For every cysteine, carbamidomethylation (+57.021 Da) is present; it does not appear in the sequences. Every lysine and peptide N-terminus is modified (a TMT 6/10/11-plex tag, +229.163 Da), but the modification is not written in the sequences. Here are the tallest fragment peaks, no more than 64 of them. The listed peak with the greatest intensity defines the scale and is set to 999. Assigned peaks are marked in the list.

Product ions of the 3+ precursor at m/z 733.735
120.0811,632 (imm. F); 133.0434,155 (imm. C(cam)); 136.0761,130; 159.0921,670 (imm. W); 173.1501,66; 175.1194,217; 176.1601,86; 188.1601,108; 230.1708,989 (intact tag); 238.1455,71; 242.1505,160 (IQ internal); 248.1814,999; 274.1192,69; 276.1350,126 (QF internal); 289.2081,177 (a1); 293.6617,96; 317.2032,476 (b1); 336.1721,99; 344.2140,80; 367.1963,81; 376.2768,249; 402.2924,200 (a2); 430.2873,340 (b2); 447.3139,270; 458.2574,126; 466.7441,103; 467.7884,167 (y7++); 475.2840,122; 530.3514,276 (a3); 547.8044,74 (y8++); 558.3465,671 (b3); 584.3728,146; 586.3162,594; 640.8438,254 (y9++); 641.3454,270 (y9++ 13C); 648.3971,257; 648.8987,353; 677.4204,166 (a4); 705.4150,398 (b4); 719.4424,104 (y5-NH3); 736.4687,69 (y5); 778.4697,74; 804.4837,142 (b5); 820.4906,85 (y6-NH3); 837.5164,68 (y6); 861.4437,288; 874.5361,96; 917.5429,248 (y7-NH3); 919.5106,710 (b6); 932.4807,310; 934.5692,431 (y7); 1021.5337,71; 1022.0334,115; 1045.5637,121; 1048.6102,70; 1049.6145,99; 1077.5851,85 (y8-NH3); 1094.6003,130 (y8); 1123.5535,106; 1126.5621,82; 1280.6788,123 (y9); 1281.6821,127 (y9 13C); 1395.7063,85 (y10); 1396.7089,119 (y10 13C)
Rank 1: SIQFVDWCPTGFKVG (prob. 90%)
PTMs: only the fixed ones; Monoisotopic mass: 2198.1600 Da; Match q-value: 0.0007; Observed mass: 2198.183 Da; Specificity: one end was not made by the enzyme

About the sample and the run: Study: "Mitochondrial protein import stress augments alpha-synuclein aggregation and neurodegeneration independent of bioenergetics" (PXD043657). The origin of the sample is Mus musculus. Experimental condition: material: spinal cord, Triton X-100 insoluble fraction; extract: 0.5% Triton X-100 insoluble fraction. Peptides were generated by digestion with trypsin. Note that the instrument was Orbitrap Fusion Lumos.